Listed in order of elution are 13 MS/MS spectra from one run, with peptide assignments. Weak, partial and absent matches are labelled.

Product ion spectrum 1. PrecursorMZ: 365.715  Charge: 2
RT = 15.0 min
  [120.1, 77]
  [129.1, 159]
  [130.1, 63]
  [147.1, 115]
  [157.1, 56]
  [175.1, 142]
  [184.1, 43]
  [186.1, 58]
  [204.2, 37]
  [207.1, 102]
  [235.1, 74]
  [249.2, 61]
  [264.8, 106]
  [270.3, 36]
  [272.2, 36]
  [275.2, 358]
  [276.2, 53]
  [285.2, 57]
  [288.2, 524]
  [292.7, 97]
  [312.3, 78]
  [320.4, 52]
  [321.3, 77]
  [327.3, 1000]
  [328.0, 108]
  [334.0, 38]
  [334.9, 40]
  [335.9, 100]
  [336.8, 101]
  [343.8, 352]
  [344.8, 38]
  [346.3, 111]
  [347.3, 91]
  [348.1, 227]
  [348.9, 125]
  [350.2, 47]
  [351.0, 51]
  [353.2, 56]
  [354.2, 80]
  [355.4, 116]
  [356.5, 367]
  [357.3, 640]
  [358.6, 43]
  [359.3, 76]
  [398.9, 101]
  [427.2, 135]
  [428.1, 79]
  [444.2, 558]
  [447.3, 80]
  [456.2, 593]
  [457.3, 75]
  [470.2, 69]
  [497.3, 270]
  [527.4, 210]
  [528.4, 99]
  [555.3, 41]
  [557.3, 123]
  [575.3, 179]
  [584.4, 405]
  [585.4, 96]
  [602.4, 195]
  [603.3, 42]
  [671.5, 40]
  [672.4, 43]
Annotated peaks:
147.1: y1 +K
204.2: y2 +G
275.2: y3 +A
270.3: b2 +RL
327.3: b3 +G
456.2: b4 +E
527.4: b5 +A
584.4: b6 +G
292.7: b6^2
186.1: y2-18
444.2: y5-17
557.3: y6-17
129.1: a1 or y1-18
356.5: parent-18^2
457.3: b4 isotope
528.4: b5 isotope
585.4: b6 isotope
Potential peptides:
  RLGEAGK (medium, 75%)

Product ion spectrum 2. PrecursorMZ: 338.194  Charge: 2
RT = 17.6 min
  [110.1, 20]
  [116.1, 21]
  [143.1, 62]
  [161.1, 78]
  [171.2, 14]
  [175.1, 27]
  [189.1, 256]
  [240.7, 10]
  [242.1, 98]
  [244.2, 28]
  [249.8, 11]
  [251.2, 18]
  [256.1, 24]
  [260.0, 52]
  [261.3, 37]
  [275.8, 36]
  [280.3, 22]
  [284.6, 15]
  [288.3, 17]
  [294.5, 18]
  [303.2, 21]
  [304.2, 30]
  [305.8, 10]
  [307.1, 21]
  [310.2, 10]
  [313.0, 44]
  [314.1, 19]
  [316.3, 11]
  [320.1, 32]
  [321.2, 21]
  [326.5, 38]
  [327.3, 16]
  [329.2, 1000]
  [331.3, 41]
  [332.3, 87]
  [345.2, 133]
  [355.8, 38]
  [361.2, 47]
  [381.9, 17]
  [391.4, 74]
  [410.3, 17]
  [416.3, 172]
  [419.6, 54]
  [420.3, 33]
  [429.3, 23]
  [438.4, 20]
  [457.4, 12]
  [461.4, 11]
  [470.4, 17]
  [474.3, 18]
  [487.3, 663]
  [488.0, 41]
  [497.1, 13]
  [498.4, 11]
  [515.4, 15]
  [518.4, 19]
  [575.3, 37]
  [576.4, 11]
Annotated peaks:
175.1: y1 +R
345.2: y3 +GL
416.3: y4 +A
487.3: y5 +A
244.2: y5^2
189.1: b2 +ST
260.0: b3 +A
331.3: b4 +A
242.1: b3-18
161.1: a2
303.2: a4
329.2: parent-18^2
Potential peptides:
  STAAGLR (fairly high, 90%)
Calculated monoisotopic mass: 674.3711 Da

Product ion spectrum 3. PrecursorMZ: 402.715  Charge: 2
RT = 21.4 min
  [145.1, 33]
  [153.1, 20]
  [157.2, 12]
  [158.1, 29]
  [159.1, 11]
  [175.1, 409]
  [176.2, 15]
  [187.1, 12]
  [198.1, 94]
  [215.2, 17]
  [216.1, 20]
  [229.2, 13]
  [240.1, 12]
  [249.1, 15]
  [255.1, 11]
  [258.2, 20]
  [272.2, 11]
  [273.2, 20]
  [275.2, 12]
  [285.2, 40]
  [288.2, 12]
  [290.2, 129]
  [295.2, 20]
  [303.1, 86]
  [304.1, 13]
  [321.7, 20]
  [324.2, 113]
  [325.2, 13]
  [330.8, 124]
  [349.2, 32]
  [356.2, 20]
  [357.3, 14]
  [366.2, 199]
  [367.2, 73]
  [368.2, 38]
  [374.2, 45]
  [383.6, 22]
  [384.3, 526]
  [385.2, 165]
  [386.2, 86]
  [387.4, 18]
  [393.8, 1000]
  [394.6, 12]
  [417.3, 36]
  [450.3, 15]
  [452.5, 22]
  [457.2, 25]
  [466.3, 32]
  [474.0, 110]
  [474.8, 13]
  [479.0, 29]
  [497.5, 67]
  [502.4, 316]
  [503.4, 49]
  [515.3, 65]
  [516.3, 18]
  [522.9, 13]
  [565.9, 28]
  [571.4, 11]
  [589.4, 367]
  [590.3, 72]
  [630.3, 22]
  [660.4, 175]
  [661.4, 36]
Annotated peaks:
175.1: y1 +R
290.2: y2 +D
502.4: y4 +VL
589.4: y5 +S
295.2: y5^2
660.4: y6 +A
330.8: y6^2
145.1: b2 +GS
303.1: b4 +AS
515.3: b6 +VL
630.3: b7 +D
158.1: y1-17
198.1: b3-18
285.2: b4-18
393.8: parent-18^2
503.4: y4 isotope
516.3: b6 isotope
590.3: y5 isotope
661.4: y6 isotope
Potential peptides:
  GSASVLDR (fairly high, 90%)
Calculated monoisotopic mass: 803.4137 Da

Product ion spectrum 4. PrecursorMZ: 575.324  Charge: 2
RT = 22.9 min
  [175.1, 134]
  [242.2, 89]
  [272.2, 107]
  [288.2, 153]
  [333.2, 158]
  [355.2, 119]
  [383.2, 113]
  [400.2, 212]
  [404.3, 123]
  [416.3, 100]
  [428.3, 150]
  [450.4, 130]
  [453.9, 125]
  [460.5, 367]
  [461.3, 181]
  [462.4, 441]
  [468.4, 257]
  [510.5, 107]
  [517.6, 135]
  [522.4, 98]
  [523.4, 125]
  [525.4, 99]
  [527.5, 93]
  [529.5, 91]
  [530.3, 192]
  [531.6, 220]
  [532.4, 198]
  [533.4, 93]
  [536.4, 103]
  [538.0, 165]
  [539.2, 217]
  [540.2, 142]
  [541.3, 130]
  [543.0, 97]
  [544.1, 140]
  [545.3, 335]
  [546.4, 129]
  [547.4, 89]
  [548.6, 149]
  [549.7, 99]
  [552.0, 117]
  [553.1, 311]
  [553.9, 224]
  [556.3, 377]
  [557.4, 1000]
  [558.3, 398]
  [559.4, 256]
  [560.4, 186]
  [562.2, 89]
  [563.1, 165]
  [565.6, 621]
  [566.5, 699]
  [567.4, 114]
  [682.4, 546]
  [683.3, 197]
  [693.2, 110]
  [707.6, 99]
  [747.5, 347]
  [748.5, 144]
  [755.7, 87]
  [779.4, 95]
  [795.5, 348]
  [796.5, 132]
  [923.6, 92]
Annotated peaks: no assignments
Potential peptides: unknown

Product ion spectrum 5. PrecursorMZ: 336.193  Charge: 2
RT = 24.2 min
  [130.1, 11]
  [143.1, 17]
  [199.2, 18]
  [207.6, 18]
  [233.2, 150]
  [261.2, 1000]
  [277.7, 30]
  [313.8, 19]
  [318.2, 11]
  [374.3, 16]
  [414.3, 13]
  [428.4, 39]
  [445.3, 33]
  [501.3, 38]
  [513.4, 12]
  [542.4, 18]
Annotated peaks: no assignments
Potential peptides: no reliable match

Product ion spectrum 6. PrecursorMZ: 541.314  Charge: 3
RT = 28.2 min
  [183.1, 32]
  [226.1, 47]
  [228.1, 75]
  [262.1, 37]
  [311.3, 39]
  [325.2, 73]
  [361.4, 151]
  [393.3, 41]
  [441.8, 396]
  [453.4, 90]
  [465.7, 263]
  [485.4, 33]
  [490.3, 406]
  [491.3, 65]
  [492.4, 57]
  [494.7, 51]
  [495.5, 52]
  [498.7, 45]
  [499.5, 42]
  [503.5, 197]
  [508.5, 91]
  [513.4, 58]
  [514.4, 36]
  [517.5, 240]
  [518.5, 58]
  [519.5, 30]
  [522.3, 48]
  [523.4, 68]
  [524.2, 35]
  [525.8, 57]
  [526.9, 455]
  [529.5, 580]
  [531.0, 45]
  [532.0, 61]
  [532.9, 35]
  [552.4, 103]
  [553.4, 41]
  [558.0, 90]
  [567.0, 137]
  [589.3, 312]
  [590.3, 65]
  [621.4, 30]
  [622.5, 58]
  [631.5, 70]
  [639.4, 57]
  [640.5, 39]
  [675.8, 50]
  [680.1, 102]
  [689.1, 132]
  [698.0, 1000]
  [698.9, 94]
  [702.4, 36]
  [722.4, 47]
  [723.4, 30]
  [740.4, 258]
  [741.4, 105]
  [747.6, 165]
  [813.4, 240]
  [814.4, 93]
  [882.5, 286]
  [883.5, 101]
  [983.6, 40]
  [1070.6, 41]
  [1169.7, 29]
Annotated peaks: no assignments
Potential peptides: none found

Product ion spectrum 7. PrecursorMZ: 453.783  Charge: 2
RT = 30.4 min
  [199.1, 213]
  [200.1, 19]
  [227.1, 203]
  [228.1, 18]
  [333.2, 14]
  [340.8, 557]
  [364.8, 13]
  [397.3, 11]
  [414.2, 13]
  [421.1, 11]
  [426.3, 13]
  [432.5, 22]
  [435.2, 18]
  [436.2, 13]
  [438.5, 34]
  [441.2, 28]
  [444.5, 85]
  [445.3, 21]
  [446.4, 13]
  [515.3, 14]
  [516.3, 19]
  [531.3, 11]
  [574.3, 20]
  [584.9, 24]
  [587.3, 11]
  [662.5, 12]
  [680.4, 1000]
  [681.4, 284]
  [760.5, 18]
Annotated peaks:
680.4: y5
340.8: y5^2
227.1: b2 +LL
574.3: b5 +PHL
199.1: a2
444.5: parent-18^2
681.4: y5 isotope
Potential peptides:
  LLPHLWK (fairly high, 85%)
Calculated monoisotopic mass: 905.5487 Da

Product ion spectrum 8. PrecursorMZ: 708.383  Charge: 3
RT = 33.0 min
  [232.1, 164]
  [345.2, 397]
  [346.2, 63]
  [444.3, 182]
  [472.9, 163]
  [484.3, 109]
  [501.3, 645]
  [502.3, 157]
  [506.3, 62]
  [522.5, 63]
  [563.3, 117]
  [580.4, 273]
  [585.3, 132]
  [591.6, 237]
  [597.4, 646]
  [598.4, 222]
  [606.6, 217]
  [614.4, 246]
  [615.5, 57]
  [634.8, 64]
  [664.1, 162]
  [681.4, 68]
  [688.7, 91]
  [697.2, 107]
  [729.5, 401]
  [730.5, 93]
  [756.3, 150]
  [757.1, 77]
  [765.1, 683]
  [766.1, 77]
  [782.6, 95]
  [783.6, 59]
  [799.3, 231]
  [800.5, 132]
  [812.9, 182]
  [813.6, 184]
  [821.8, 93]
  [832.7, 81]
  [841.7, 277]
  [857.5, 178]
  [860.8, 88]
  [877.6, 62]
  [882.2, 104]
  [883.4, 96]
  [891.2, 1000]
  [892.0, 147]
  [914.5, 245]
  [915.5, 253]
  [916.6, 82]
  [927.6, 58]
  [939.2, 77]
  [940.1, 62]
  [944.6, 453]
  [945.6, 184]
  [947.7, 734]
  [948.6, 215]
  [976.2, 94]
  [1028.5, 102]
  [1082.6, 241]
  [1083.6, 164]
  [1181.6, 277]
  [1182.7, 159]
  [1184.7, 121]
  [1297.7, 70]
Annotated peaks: no assignments
Potential peptides: no confident match

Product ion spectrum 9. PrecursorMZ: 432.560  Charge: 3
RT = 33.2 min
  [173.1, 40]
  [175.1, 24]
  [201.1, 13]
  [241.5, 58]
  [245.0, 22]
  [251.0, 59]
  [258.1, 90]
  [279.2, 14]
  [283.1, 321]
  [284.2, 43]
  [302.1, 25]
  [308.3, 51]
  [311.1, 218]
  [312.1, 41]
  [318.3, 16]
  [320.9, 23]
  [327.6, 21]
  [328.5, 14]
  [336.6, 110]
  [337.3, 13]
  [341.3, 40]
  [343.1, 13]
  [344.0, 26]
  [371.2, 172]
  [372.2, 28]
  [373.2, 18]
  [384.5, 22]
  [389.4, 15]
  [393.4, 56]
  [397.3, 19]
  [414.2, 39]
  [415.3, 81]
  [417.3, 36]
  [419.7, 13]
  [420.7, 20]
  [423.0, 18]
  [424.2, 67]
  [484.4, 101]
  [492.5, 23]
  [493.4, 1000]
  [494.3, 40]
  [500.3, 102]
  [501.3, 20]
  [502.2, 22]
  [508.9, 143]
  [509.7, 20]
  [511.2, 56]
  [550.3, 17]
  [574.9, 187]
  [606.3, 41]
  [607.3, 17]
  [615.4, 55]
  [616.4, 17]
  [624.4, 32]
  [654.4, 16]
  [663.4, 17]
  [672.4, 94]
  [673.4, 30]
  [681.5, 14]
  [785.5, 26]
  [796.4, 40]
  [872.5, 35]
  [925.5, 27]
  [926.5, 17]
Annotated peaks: no assignments
Potential peptides: unknown

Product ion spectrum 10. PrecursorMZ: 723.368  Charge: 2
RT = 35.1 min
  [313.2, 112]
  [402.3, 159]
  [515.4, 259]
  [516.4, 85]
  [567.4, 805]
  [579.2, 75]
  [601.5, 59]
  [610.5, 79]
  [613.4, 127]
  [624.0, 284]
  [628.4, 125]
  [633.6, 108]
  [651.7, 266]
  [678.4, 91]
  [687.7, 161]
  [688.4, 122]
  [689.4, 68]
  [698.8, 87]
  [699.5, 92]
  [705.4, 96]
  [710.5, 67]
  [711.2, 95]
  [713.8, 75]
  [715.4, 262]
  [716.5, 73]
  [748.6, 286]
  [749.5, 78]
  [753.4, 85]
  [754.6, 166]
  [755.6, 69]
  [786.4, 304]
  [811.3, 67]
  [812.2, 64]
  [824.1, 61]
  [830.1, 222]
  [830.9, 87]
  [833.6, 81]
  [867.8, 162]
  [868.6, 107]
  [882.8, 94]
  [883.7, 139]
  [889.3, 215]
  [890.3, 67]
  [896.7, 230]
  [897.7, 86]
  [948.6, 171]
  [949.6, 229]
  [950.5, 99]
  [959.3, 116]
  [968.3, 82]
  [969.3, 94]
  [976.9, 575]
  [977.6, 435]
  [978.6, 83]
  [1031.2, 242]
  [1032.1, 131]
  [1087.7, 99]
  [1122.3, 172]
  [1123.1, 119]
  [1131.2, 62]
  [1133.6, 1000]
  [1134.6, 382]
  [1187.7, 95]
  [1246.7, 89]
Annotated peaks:
613.4: y5
889.3: y7 +YL
1133.6: y9 +PM[+15.9949]
567.4: y9^2
1246.7: y10 +I
624.0: y10^2
313.2: b3 +AQI
833.6: b7
1134.6: y9 isotope
Potential peptides:
  AQIPM[+15.9949]YLGYAFR (medium, 70%)

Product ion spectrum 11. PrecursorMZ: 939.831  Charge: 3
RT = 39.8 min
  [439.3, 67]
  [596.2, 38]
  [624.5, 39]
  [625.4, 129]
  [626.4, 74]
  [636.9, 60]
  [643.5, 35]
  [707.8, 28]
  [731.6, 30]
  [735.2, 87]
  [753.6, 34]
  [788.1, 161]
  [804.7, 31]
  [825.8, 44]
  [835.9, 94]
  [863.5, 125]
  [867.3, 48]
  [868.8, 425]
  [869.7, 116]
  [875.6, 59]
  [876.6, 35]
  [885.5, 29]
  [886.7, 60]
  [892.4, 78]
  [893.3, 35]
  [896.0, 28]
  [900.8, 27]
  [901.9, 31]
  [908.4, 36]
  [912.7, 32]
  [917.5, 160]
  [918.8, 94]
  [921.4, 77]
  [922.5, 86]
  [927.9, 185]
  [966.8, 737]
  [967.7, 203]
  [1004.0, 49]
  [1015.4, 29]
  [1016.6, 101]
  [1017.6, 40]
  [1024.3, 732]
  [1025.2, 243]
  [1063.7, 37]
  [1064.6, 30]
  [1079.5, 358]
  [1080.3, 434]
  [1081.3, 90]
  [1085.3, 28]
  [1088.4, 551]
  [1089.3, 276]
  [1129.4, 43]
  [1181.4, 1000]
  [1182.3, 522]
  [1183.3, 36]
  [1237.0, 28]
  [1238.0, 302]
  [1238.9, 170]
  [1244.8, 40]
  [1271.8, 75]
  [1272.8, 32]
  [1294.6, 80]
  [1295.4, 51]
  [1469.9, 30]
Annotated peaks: no assignments
Potential peptides: unassigned

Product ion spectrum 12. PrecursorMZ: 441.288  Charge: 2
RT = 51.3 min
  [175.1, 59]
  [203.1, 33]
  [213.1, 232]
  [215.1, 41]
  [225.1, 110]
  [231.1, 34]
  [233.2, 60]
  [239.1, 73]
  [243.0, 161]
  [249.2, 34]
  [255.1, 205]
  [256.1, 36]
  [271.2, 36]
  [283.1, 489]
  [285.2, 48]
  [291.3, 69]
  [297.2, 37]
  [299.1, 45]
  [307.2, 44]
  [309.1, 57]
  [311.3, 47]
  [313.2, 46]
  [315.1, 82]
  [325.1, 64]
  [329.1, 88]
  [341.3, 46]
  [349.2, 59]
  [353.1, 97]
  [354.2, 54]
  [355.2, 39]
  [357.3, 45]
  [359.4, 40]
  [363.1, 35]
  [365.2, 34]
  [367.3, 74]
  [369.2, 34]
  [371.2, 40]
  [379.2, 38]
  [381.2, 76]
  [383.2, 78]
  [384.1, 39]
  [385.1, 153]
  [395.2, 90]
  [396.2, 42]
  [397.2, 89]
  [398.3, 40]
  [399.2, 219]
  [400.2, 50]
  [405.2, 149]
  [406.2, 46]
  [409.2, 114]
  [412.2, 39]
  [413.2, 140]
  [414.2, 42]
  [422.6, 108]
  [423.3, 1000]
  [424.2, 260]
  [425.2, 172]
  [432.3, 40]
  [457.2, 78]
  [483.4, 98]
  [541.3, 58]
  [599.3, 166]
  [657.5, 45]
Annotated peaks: no assignments
Potential peptides: no reliable match

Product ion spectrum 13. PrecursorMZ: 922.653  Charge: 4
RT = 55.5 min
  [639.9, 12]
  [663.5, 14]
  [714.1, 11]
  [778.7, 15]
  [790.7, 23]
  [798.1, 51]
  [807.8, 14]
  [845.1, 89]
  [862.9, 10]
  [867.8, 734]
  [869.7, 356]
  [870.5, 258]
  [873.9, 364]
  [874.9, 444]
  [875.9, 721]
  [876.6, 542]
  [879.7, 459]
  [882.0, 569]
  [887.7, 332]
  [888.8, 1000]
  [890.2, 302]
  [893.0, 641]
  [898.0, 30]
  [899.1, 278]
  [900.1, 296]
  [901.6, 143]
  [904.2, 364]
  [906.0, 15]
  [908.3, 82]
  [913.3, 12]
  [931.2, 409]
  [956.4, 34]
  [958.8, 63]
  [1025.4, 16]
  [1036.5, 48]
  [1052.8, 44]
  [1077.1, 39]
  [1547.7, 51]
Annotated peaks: no assignments
Potential peptides: unidentified

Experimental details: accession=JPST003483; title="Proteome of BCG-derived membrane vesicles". The analysed material came from Mycobacterium tuberculosis variant bovis BCG. Experimental condition: strain: BCG; material: membrane vesicles; extract: SDS-PAGE in-gel tryptic digest. Enzyme used for proteolysis: trypsin. Source instrument: LTQ Orbitrap Velos Pro. MS2 resolution: low (0.5 m/z tolerance).